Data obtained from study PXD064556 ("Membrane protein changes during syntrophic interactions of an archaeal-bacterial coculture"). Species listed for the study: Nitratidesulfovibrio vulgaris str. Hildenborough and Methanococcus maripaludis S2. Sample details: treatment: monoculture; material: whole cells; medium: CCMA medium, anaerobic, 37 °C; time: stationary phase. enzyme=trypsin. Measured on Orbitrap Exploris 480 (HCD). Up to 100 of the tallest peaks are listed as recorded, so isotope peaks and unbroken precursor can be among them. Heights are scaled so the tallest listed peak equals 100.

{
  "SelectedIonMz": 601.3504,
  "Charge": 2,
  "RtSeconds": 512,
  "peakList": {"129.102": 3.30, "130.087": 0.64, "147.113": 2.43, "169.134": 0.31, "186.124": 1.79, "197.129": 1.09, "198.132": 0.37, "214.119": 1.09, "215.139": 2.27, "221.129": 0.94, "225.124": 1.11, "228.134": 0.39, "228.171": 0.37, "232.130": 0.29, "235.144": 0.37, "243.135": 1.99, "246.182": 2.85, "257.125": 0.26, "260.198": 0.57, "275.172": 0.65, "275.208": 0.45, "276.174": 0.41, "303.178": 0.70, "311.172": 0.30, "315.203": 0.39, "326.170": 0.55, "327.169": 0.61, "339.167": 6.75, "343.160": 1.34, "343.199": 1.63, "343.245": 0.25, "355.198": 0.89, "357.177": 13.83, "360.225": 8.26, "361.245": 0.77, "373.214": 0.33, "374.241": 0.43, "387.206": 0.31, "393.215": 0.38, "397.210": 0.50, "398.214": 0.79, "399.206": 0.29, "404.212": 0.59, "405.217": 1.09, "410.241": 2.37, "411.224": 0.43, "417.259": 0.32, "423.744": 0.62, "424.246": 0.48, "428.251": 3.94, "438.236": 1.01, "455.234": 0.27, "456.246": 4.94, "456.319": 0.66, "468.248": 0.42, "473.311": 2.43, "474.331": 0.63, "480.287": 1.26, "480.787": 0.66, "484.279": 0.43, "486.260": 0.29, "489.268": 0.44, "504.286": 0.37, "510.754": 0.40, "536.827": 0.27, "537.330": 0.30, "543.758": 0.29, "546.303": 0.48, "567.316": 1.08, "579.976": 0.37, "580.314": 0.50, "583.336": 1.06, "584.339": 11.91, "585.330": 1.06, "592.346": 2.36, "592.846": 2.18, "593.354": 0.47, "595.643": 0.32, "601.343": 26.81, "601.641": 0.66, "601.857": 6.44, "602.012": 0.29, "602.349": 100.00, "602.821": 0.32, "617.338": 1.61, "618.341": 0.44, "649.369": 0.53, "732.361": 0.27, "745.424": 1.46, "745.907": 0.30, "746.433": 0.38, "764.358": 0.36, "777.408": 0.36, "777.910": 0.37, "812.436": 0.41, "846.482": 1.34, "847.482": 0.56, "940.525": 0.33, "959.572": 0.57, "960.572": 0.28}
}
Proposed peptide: ELLTKAEKGGR (90%)
PTMs: none
Calculated monoisotopic mass: 1200.6826 Da
Precursor error: +3.0 ppm
Explained intensity: 8%
Bond coverage: 7 of 10
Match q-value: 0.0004
Source protein: Small ribosomal subunit protein eS19 (rps19e, Q6M0W2)
Location: 108-118
Taxon: Methanococcus maripaludis
Assignments: 417.259 = y4, 546.303 = y5, 617.338 = y6, 745.424 = y7, 373.214 = y7²⁺, 846.482 = y8, 423.744 = y8²⁺, 959.572 = y9, 480.287 = y9²⁺, 536.827 = y10²⁺, 243.135 = b2, 225.124 = b2-H2O, 215.139 = a2, 592.346 = precursor-H2O²⁺, 424.246 = y8²⁺+i, 480.787 = y9²⁺+i, 537.330 = y10²⁺+i, 592.846 = precursor-H2O²⁺+i, 618.341 = y6+i, 746.433 = y7+i, 847.482 = y8+i, 960.572 = y9+i